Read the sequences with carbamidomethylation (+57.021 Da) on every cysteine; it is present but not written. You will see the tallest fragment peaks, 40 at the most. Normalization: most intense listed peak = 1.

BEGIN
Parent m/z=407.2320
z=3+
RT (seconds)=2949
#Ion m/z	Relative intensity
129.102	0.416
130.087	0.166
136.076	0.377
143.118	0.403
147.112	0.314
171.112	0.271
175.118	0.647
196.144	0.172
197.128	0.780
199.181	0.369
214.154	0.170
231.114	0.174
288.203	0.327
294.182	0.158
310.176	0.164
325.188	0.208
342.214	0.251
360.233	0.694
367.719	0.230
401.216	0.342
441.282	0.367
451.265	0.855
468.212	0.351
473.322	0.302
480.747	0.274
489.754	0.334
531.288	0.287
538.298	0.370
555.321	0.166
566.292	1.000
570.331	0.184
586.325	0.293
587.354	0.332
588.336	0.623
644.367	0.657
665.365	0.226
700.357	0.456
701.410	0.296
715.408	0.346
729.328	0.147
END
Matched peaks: 136.076 = imm Y, 175.118 = y1, 288.203 = y2, 325.188 = b3-NH3, 342.214 = b3, 441.282 = b4, 451.265 = y3, 538.298 = b5-NH3, 555.321 = b5, 566.292 = y4, 665.365 = y5
Leading candidate: KVNVNVDYIR
Match probability: 0.99
Other candidates: none close
Mods: none
Formula: C54H90N16O16
Calculated mass: 1218.6721 Da
Mass error: +1.7 ppm
Intensity explained: 33%
Cleavages seen: 7 of 9
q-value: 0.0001
Stretches of unproven order: K1-N3

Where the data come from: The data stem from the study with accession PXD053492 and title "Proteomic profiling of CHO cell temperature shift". Organism: Cricetulus griseus. The sample: strain: CHO-K1 (monoclonal antibody producing); material: cells; medium: SFM-II; treatment: temperature shift to 31 °C. Cleaved with trypsin. Instrument = Orbitrap Eclipse; fragmentation = HCD.